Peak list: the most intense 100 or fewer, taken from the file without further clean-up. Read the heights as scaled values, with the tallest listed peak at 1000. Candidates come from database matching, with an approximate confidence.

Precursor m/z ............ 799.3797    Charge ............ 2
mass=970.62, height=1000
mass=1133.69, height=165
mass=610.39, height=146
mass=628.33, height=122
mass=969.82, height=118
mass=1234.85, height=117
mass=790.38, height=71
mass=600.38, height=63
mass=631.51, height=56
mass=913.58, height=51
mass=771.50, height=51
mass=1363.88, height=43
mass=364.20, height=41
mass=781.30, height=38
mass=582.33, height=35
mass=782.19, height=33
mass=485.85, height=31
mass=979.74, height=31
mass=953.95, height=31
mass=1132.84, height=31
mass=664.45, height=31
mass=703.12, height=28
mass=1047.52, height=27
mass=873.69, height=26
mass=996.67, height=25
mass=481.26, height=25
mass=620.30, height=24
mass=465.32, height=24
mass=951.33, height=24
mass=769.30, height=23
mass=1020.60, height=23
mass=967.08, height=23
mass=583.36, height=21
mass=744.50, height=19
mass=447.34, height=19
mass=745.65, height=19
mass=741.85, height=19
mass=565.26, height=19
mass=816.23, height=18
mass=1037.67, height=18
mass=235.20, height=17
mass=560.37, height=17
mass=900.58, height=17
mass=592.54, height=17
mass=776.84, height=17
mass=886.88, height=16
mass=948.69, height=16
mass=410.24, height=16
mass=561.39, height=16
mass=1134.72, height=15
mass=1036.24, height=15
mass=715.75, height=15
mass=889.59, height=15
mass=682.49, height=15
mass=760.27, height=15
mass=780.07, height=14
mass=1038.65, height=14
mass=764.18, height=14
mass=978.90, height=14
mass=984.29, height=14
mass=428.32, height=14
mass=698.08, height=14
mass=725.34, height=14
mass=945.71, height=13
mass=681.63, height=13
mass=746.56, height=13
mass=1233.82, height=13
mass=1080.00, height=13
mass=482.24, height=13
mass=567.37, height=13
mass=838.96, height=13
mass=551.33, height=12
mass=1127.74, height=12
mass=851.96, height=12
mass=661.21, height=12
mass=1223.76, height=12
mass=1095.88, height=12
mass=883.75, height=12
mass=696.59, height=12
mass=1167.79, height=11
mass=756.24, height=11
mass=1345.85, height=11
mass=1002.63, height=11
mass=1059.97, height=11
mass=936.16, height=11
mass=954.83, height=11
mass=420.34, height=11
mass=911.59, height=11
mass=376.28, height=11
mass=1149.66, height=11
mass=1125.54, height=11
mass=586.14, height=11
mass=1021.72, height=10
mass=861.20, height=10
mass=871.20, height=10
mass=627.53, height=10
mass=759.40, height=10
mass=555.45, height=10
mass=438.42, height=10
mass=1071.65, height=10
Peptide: FANAM[Oxidation]FEPLWNNK (confidence 0.85) or none of these (confidence 0.15)
Elemental formula: C74H104N18O20S | Calculated mass: 1596.7395 Da | Share of listed intensity explained: 5% | Bonds covered: 2 of 12 | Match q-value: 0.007 | Protein: Glucose-6-phosphate 1-dehydrogenase (zwf, A0A0H3KGM7) | Protein positions: 197-209 | Species: Staphylococcus aureus | Measured neutral mass: 1596.745 Da | Stretches of unproven order: F1-M5, F6-E7, P8-K13
Identified fragments: 790.38: p-H2O++; 771.50: y6+; 1047.52: y8+; 1020.60: b9-NH3+; 1021.72: b9-NH3+ M+1

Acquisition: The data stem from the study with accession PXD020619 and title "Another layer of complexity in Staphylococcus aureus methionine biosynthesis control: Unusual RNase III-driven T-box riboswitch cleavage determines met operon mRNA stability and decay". Taxon: Staphylococcus aureus subsp. aureus str. Newman. Digestion protease: trypsin. Fragmentation = CID. Fragment masses are of low resolution, good to about 0.5 m/z.